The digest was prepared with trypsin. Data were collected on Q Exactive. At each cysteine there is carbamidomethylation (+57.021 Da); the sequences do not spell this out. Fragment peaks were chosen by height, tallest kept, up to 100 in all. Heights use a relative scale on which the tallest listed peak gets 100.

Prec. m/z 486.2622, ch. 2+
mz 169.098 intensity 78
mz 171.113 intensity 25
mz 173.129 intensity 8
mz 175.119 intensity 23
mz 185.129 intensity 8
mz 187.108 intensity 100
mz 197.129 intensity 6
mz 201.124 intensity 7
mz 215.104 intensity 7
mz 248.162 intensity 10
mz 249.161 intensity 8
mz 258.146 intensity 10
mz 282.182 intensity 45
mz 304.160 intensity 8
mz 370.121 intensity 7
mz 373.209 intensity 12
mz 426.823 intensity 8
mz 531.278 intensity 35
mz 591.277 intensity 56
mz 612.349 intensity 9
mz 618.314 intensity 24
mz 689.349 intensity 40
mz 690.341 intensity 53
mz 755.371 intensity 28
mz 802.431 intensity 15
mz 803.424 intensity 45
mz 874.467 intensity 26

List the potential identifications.
PALVGTEER (high, 99%)

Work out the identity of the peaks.
b2 = 169.10 | y5 = 591.28 | y6 = 690.34 | y7 = 803.42 | b3 = 282.18 | y8 = 874.47 | y1 = 175.12 | VGT internal = 258.15 | y2 = 304.16 | AL internal = 185.13